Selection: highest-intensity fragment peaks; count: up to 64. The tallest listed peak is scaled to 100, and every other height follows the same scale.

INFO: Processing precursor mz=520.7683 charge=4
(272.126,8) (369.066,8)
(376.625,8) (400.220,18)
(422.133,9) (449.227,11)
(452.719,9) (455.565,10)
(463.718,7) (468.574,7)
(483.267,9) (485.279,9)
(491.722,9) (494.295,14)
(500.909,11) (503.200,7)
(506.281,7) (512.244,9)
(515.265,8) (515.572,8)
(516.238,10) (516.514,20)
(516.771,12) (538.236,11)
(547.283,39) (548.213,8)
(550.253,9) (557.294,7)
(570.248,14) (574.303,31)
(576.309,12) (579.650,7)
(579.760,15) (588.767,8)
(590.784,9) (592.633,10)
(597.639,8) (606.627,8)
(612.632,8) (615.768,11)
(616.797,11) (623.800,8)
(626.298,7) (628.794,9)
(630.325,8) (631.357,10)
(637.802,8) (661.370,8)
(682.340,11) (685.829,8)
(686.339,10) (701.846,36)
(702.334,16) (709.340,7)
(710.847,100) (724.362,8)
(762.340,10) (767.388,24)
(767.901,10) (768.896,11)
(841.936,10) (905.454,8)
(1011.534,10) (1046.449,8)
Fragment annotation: y4 at 494.295 | y5 at 631.357 | y9²⁺ at 574.303 | y11²⁺ at 682.340 | y12²⁺ at 710.847 | y13²⁺ at 767.388 | y15²⁺ at 905.454 | b4 at 400.220 | b5 at 547.283 | y12-H2O²⁺ at 701.846 | y12-NH3²⁺ at 702.334 | p-NH3⁴⁺ at 516.514 | int(AAE) at 272.126
Putative peptide: KAAEFLGTDHHEIHFTVK 90%
Mods: none | Formula: C95H142N26O27 | Residues the ladder does not order: K1-A3, T8-D9, H10-I13, F15-K18

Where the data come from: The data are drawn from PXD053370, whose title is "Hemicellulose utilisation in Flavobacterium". The sample under study is from Flavobacterium sp. F52. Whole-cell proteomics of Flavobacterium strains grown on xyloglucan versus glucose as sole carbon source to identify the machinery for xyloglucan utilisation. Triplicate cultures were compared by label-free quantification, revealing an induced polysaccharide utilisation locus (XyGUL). Sample conditions: strain: DSM2064 (UW101); material: whole cells; medium: minimal A medium with glucose. Proteins were proteolysed with trypsin. Tandem mass spectra were obtained on Orbitrap Fusion.